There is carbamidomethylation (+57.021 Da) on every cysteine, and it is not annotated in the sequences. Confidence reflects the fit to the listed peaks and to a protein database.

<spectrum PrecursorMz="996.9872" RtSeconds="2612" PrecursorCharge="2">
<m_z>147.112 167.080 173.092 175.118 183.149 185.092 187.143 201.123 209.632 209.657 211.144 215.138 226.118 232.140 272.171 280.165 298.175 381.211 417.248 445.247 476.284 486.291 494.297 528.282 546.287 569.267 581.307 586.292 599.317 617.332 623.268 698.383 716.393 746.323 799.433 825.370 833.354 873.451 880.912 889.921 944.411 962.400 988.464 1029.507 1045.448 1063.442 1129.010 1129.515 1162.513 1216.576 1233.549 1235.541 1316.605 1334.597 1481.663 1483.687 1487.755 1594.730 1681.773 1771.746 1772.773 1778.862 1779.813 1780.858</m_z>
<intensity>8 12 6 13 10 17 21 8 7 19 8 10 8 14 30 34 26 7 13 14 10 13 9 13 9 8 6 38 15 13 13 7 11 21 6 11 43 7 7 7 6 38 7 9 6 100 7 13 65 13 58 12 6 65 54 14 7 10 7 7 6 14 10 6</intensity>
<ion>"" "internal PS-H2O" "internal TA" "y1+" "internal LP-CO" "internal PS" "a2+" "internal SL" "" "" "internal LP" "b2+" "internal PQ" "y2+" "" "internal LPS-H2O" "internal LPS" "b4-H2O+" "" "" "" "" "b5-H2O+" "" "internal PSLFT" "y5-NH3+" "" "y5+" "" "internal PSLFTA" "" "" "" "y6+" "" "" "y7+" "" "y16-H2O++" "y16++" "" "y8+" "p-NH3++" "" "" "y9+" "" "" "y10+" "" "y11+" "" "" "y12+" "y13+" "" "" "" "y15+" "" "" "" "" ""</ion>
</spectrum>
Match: TLPSLFTAVTESCPQEGR (confidence 0.99)
Elemental formula: C85H137N23O30S
Cleavages seen: 13 of 17
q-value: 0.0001
Protein: GDA1/CD39 (Nucleoside phosphatase) family protein (TGGT1_277720, S7V0B7)
Residues: 261-278
Species: Toxoplasma gondii
Order not fixed by the main ion series: T1-L2, S4-L5, P14-E16

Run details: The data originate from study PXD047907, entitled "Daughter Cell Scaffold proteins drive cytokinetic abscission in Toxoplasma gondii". Origin (species): Toxoplasma gondii GT1. Sample conditions: material: tachyzoites. The proteins underwent trypsin digestion. The spectra were recorded on Q Exactive.